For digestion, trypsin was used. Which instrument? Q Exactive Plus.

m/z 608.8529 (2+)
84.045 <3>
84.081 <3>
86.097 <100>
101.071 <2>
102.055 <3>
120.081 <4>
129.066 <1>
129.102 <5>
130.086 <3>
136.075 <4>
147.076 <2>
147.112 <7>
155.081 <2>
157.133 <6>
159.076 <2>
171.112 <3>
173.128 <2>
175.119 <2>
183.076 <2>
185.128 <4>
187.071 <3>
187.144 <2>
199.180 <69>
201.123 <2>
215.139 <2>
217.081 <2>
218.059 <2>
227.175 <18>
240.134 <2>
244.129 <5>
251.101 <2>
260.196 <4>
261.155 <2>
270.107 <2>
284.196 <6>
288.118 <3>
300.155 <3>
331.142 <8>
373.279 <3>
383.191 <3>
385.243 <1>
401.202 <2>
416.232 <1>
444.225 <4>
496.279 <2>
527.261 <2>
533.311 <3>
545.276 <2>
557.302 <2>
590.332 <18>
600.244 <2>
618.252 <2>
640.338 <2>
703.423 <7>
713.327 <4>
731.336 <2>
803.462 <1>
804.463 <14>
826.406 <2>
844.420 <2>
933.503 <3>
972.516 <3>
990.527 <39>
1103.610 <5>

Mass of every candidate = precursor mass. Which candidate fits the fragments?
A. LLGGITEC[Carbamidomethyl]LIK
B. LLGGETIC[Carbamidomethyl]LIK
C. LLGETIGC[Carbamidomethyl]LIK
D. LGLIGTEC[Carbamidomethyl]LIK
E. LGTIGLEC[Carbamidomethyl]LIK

C

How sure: 99%
Annotated peaks: immonium E-H2O at 84.045, immonium K-NH3 at 84.081, immonium L/I at 86.097, immonium E at 102.055, y(1)-H2O at 129.102, y(1)-NH3 at 130.086, y(1) at 147.112, int. GE-CO at 159.076, int. LG at 171.112, int. GE at 187.071, int. TI-CO at 187.144, a(2) at 199.180, int. TI at 215.139, int. GC[Carbamidomethyl] at 218.059, b(2) at 227.175, y(2) at 260.196, int. GET-H2O at 270.107, b(3) at 284.196, int. GET at 288.118, int. LGE at 300.155, int. IGC[Carbamidomethyl] at 331.142, y(3) at 373.279, int. LGET at 401.202, int. IGC[Carbamidomethyl]L at 444.225, b(5)-H2O at 496.279, y(4) at 533.311, y(5) at 590.332, y(7) at 804.463, b(8)-H2O at 826.406, b(8) at 844.420, y(8) at 933.503, y(9)-H2O at 972.516, y(9) at 990.527, y(10) at 1103.610